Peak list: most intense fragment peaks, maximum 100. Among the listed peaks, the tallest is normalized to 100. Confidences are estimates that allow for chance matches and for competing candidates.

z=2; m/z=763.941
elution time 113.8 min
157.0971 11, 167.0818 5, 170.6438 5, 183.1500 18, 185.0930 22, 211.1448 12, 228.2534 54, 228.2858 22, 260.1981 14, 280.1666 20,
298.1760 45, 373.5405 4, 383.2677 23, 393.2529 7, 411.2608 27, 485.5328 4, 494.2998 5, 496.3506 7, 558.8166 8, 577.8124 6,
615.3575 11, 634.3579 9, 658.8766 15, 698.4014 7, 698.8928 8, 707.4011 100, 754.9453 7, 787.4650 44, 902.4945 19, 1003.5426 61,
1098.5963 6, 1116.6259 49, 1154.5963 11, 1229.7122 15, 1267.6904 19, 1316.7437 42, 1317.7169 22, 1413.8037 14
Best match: IPSLITDLREELK 0.99
Bonds covered: 8 of 12 | Precursor neutral mass: 1525.867 Da | Termini: one end was not made by the enzyme
Fragment assignments: 260.1981 y(2) | 787.4650 y(6) | 902.4945 y(7) | 1003.5426 y(8) | 1116.6259 y(9) | 558.8166 y(9)^2+ | 1229.7122 y(10) | 615.3575 y(10)^2+ | 1316.7437 y(11) | 658.8766 y(11)^2+ | 1413.8037 y(12) | 707.4011 y(12)^2+ | 211.1448 b(2) | 298.1760 b(3) | 411.2608 b(4) | 1267.6904 b(11) | 698.4014 y(12)-H2O^2+ | 698.8928 y(12)-NH3^2+ | 280.1666 b(3)-H2O | 393.2529 b(4)-H2O | 183.1500 a(2) | 383.2677 a(4) | 754.9453 p-H2O^2+ | 157.0971 internal-PS-CO | 167.0818 internal-PS-H2O | 185.0930 internal-PS

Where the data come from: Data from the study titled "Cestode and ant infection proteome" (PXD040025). The biological source of the sample is Temnothorax nylanderi. The digestion used trypsin. Instrument: Q Exactive HF, HCD.